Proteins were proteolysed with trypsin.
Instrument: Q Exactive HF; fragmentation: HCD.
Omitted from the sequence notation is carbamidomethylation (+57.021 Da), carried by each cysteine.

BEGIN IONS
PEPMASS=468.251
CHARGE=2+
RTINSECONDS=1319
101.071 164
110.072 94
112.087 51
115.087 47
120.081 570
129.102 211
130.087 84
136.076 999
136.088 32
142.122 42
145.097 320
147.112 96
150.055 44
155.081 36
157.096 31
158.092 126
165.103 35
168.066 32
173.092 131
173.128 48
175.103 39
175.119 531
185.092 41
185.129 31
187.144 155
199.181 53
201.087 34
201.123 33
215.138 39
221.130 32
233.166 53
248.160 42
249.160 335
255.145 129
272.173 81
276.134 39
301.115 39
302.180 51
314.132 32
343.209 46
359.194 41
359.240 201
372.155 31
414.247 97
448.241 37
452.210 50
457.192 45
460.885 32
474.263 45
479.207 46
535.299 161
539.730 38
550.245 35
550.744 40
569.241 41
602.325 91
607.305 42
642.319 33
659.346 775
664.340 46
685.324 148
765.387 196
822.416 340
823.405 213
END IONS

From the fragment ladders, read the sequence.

Precursor at m/z 468.251 and 2+, hence neutral mass 934.487 Da.

The y-ion series, read from the C-terminus, with a start of 19.018 (water plus a proton):
y1 175.119: +156.101 = R
y3 359.240: +184.121 = a gap (could be A + L/I, in either order)
y4 474.263: +115.023 = D
y5 602.325: +128.062 = Q
y6 659.346: +57.021 = G
y7 822.416: +163.070 = Y
What is left from the last y ion to MH+: 113.08 = L/I

What the steps support is LYGQD[184.121]R; they leave the rest open. Each L may be isoleucine.

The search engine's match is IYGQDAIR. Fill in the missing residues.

184.121 = AI (calculated 184.121)
Whole peptide: calculated 934.487 Da, measured 934.487.

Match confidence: confident
Assigned peaks:
101.071 → imm(Q)
112.087 → imm(R-NH3)
136.076 → imm(Y)
158.092 → y1-NH3
175.119 → y1
185.129 → int. AI
249.160 → a2
301.115 → int. GQD
359.240 → y3
474.263 → y4
602.325 → y5
642.319 → y6-NH3
659.346 → y6
822.416 → y7